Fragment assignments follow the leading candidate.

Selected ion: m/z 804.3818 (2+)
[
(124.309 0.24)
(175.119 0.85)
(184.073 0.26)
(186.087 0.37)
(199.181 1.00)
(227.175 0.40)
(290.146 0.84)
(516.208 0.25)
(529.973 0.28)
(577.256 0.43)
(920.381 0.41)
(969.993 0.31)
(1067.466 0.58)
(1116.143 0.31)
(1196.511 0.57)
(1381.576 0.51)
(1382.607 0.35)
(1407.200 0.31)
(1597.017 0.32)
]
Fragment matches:
| m/z | ion |
|---|---|
| 175.119 | y1+ +R |
| 290.146 | y2+ +D |
| 577.256 | y5+ +TAD |
| 920.381 | y8+ +DEV |
| 1067.466 | y9+ +F |
| 1196.511 | y10+ +E |
| 1381.576 | y12+ +GQ |
| 227.175 | b2+ +IL |
| 199.181 | a2+ |
| 186.087 | int GQ |
Sequence: ILGQEFDEVTADDR
Chance of being right: 99%
Calculated monoisotopic mass: 1606.7475 Da | Bonds covered: 7 of 13 | Protein match: Fatty acid-binding protein, adipocyte (FABP4, P15090) | Position in protein: 66-79 | Observed mass: 1606.749 Da | Residues the ladder does not order: G3-Q4, D7-V9, T10-D12

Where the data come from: The biological material was derived from Homo sapiens. The sample: material: subcutaneous abdominal adipose tissue; clinical group: morbid obesity; time: baseline (at surgery). Protease for the digest: trypsin. The measurements used Q Exactive HF as the mass spectrometer and HCD for fragmentation.